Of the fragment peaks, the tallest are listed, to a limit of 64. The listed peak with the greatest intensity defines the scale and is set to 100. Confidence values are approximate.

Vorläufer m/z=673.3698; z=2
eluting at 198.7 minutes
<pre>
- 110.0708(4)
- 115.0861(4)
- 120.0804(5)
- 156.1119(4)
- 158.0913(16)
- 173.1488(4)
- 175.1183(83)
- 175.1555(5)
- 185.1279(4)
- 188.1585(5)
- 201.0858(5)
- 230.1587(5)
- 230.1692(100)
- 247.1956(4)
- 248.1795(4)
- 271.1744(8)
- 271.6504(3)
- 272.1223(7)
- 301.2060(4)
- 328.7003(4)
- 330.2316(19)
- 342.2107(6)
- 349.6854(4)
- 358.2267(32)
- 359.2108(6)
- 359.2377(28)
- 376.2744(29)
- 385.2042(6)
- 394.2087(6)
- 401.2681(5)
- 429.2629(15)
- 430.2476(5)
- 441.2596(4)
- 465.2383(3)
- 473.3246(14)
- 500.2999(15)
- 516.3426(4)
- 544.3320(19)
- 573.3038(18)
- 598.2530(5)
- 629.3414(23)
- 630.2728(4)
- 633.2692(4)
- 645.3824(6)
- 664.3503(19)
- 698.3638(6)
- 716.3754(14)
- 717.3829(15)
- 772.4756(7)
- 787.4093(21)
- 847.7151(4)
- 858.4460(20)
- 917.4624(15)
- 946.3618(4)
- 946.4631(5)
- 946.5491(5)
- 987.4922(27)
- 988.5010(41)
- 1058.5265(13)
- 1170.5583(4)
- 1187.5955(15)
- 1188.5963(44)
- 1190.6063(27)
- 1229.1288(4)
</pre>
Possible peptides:
#1 [TMT6plex]-QAAESAAEALR [almost certain]
PTMs: a TMT 6/10/11-plex tag on the N-terminus
Chemical formula: C53[13C]4H97N16[15N]O20
Theoretical neutral mass: 1344.7200 Da
Mass error: +3.7 ppm
Intensity explained: 63%
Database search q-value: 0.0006
Peak labels: y1-NH3 (158.0913), y1 (175.1183), internal-AL (185.1279), internal-AE (201.0858), whole tag (230.1692), y2-NH3 (271.1744), y5-NH3(2+) (271.6504), internal-AAE (272.1223), a1 (330.2316), y3-NH3 (342.2107), b1 (358.2267), y3 (359.2377), internal-AEAL (385.2042), a2 (401.2681), b2 (429.2629), b3 (500.2999), b4 (629.3414), b5-H2O (698.3638), b5 (716.3754), y7 (717.3829), b6 (787.4093), b7 (858.4460), y9 (917.4624), b8 (987.4922), y10 (988.5010), b9 (1058.5265)

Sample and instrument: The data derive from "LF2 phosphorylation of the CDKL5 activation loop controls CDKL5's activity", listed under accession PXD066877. This one is from Chlamydomonas reinhardtii. Recorded for this sample: method: TMT 6-plex, Q Exactive Plus. Proteolysis was carried out with trypsin. For these spectra the fragmentation method was HCD.